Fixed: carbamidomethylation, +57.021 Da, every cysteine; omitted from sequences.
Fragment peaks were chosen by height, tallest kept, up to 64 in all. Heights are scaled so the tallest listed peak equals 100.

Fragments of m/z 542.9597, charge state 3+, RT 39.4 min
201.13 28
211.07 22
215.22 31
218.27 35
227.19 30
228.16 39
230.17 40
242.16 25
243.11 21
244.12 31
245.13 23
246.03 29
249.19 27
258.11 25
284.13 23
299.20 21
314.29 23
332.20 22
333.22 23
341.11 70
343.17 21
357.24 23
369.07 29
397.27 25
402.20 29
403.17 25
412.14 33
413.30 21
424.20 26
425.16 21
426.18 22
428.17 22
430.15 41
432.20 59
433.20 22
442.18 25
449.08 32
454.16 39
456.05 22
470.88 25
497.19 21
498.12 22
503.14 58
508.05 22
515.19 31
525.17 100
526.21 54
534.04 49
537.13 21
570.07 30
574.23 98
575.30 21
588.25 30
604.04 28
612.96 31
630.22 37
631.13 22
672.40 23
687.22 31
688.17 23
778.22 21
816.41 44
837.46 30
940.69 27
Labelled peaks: 246.03 = y2 +AR, 432.20 = y3 +W, 503.14 = y4 +A, 574.23 = y5 +A, 687.22 = y6 +I, 816.41 = y7 +E, 230.17 = b2 +TK, 456.05 = b4 +PE, 570.07 = b5 +N, 470.88 = b8 2+ +IQE, 228.16 = y2-H2O, 397.27 = b7-H2O 2+, 299.20 = a3, 537.13 = precursor-H2O 3+, 433.20 = y3 isotope, 575.30 = y5 isotope
Peptide: TKPENIQEIAAWAR (0.99)
Formula: C72H115N21O22 | Monoisotopic mass: 1625.8526 Da | Mass error: +2.9 ppm | Bonds covered: 9 of 13 | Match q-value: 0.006 | Source protein: Homocysteine S-methyltransferase YbgG (ybgG, O31463) | Residues: 297-310 | Organism: Bacillus subtilis | Stretches of unproven order: T1-K2, P3-E4, I6-Q7, A13-R14

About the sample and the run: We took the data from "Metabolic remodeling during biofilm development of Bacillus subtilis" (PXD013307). Derived from Bacillus subtilis subsp. subtilis NCIB 3610 = ATCC 6051 = DSM 10. The sample: strain: NCIB 3610; material: pellicle biofilm cells; time: 32 h. Digestion was done with trypsin. Which fragmentation method? HCD. The fragment scans are low resolution (about ±0.5 m/z).